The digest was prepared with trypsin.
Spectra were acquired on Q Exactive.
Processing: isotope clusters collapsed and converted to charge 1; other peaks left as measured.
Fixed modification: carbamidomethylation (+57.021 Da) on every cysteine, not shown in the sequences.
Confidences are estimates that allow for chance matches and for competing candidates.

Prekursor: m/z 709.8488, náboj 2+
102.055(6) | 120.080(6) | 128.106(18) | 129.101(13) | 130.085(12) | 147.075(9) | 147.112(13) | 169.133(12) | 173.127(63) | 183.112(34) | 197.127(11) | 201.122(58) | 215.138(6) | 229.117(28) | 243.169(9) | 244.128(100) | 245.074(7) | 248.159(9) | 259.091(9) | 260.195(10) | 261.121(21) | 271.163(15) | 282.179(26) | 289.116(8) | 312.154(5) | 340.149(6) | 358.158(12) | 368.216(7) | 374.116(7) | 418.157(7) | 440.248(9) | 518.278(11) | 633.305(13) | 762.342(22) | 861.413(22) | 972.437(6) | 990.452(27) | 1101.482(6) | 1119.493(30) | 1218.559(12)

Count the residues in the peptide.
The peptide has 12 residues.

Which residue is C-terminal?
Lysine, K.

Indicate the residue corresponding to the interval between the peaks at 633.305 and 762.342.
The spacing of 129.037 matches glutamate (E), whose residue mass is 129.043.

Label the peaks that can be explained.
y1 147.11
y2 260.20
y4 518.28
y5 633.31
y6 762.34
y7 861.41
y8 990.45
y9 1119.49
y10 1218.56
b2 201.12
y1-H2O 129.10
y1-NH3 130.09
y2-NH3 243.17
y8-H2O 972.44
y9-H2O 1101.48
b2-H2O 183.11
b3-H2O 282.18
a2 173.13
VE internal 229.12
ED internal 245.07
EE internal 259.09
VEE-H2O internal 340.15
VEE internal 358.16
EDE internal 374.12
immonium E 102.06

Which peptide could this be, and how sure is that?
VTVEEVEDEELK - confident, 99%

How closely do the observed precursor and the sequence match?
theoretical_mz=709.8485; error=+0.4 ppm.

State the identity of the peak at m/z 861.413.
The peak at m/z 861.413 is assigned to y7, which represents the last 7 residues (VEDEELK), charge 1+.

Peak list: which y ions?
y1, y2, y4, y5, y6, y7, y8, y9 and y10.

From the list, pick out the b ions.
b2.